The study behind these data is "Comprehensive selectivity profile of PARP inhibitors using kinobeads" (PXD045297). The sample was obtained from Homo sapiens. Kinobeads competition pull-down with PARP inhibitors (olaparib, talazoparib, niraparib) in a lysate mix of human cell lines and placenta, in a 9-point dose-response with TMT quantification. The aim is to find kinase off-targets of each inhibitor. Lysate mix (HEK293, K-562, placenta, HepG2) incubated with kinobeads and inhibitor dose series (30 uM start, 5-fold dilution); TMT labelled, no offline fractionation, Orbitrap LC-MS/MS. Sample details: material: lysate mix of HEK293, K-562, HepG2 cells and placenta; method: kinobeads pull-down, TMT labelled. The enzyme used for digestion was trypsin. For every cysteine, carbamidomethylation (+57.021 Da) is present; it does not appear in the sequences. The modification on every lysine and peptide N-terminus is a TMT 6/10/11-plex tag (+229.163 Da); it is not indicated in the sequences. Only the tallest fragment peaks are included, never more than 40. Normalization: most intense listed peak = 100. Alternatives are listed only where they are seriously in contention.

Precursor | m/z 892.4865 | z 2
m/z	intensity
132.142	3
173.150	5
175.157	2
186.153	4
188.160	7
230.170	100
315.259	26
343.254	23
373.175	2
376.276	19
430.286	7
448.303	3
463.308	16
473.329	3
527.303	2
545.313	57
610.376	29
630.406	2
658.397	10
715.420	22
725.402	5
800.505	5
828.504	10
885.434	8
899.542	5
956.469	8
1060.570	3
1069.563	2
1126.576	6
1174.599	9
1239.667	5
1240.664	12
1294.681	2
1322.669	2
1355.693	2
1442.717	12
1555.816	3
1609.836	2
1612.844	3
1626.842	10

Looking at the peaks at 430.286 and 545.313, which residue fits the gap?
Here the gap is 115.027, a match for aspartate (D) with its residue mass of 115.027.

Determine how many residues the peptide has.
Length: 12 residues.

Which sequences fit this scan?
ISDLGLACDFSK [near certain, 99%]

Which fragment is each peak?
y1 at 376.276, y2 at 463.308, y3 at 610.376, y4 at 725.402, y5 at 885.434, y6 at 956.469, y7 at 1069.563, y8 at 1126.576, y9 at 1239.667, b1 at 343.254, b2 at 430.286, b3 at 545.313, b4 at 658.397, b5 at 715.420, b6 at 828.504, b7 at 899.542, b9 at 1174.599, b3-H2O at 527.303, a1 at 315.259, a4 at 630.406, a6 at 800.505, int. SDLG at 373.175, tag ion at 230.170

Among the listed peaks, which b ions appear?
b1, b2, b3, b4, b5, b6, b7 and b9.